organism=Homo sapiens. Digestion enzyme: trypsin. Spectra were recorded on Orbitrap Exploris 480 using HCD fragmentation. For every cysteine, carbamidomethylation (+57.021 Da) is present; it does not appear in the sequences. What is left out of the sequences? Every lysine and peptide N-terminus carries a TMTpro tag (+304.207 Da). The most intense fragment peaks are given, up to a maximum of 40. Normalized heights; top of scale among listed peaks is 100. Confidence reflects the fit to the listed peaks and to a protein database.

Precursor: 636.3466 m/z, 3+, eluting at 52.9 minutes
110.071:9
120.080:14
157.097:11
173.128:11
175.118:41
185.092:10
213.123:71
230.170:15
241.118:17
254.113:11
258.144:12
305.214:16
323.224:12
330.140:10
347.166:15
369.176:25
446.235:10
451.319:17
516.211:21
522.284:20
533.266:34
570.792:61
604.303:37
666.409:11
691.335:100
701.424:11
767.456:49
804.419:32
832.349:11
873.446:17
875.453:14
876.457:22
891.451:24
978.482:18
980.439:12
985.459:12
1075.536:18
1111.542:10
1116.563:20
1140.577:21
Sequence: RSLGFCDTTNK
Assignment confidence: 90%
Other candidates: none
Monoisotopic mass: 1906.0228 Da | Mass error: -2.5 ppm | Matched intensity: 23% | Backbone bonds with an ion: 3 of 10 | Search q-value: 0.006 | From protein: Complement C1q subcomponent subunit A (C1QA, P02745) | Precursor neutral mass: 1906.018 Da | Order taken from the database: R1-D7, T9-N10
Fragment assignments: b7^2+ 570.792 | y4 767.456 | b7 1140.577 | y1 451.319 | tag ion 305.214 | Imm-F 120.080 | internal-SLG 258.144 | b4-NH3 701.424 | y3 666.409